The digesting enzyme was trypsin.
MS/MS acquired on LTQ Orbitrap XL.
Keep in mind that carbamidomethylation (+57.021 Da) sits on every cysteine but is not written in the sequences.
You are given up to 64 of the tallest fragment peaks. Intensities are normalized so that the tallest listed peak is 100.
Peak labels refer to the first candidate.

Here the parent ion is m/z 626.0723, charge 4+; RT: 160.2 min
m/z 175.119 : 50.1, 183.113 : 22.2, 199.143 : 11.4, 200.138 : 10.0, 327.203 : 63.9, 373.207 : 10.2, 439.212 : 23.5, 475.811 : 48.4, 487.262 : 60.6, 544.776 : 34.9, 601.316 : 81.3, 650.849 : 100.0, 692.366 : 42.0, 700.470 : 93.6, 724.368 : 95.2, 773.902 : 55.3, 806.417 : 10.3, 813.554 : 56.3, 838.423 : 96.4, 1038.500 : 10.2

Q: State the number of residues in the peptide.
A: 21 residues in total.

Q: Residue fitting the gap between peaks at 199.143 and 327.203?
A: The gap comes to 128.060. The residue that fits is glutamine (Q), residue mass 128.059.

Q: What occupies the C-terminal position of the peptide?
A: Arginine (R).

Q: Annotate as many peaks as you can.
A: 175.119 (y1) | 199.143 (b2) | 327.203 (b3) | 373.207 (y5++) | 487.262 (y7++) | 544.776 (y8++) | 601.316 (y9++) | 650.849 (y10++) | 692.366 (y11-CH4SO++) | 724.368 (y11++) | 773.902 (y12++) | 838.423 (y13++) | 1038.500 (y17++)

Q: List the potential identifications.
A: VVQVGDEVEVM(+15.99)VLDIDEERRR, 99%